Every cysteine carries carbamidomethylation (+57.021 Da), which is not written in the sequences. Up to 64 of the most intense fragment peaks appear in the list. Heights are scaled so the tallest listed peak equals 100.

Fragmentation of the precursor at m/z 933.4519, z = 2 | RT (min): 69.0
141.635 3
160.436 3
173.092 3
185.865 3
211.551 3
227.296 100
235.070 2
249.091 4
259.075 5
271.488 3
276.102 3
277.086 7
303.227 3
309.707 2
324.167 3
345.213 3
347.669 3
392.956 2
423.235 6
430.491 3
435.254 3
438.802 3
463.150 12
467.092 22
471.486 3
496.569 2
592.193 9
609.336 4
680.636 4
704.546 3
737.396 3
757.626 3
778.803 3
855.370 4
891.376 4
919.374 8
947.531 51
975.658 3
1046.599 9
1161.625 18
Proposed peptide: M(+15.99)EN(+0.98)AELDVPIQSVFTR
Probability: 95%
PTMs: oxidation on M1 and deamidation on N3 | Molecular formula: C80H128N20O29S | Calculated monoisotopic mass: 1864.8877 Da | Cleavages seen: 9 of 15 | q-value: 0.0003 | Source protein: Thrombospondin-1 (THBS1, P07996) | Location: 174-189 | Precursor neutral mass: 1864.889 Da
Assignments: a2+ = 249.09, b2-H2O+ = 259.08, b2+ = 277.09, y3+ = 423.24, b4+ = 463.15, b5+ = 592.19, y5+ = 609.34, y6+ = 737.40, b8-CH4SO+ = 855.37, a8+ = 891.38, b8+ = 919.37, y8+ = 947.53, y9+ = 1046.60, y10+ = 1161.63

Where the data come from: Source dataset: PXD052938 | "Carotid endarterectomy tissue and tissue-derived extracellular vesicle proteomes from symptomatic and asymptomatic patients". Taxon: Homo sapiens. Carotid endarterectomy specimens from symptomatic and asymptomatic patients were dissected into the maximally diseased plaque zone and adjacent marginal zones. Extracellular vesicles were isolated from each region and profiled by label-free proteomics alongside a subset of intact tissues. The aim is to see how the plaque vesicle proteome differs by symptom status and tissue region. Digested with trypsin. Instrument: Orbitrap Exploris 480; fragmentation: HCD.